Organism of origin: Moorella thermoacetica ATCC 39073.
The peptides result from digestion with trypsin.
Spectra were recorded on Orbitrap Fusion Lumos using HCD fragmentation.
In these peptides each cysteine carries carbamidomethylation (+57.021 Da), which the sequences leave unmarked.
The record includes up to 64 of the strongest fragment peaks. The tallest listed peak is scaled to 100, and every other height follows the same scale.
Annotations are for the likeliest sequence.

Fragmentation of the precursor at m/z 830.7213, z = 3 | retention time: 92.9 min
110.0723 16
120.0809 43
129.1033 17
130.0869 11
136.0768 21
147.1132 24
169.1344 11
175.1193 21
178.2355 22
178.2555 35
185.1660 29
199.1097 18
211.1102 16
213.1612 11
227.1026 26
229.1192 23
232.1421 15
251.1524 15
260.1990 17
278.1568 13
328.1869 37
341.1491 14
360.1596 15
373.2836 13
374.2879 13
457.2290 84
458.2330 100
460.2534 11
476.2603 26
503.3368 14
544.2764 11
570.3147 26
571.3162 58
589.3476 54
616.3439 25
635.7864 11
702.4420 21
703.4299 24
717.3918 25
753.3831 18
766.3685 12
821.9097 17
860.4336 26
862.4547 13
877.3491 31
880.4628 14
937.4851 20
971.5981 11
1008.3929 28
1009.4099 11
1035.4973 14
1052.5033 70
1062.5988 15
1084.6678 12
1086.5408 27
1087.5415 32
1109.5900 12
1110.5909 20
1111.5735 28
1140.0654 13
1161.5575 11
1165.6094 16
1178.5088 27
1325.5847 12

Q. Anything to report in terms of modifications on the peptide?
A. No modifications to list.

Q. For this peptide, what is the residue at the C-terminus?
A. R, that is, arginine.

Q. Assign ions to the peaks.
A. H immonium (110.0723); F immonium (120.0809); Y immonium (136.0768); y1 (175.1193); y2 (232.1421); VVE internal (328.1869); y4 (460.2534); y6 (616.3439); y7 (717.3918); y8-H2O (862.4547); b8 (877.3491); y8 (880.4628); y9 (937.4851); b9 (1008.3929); y10 (1052.5033); b11 (1178.5088); b12 (1325.5847)

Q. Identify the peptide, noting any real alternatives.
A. TAMSHGYEMIGFLDGYTGVVEGR [0.99]

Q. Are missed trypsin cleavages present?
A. None present.

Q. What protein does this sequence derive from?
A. ATP-dependent 6-phosphofructokinase (pfkA, Q2RHQ0), residues 27 to 49 (not unique: other genes encoding it, 2).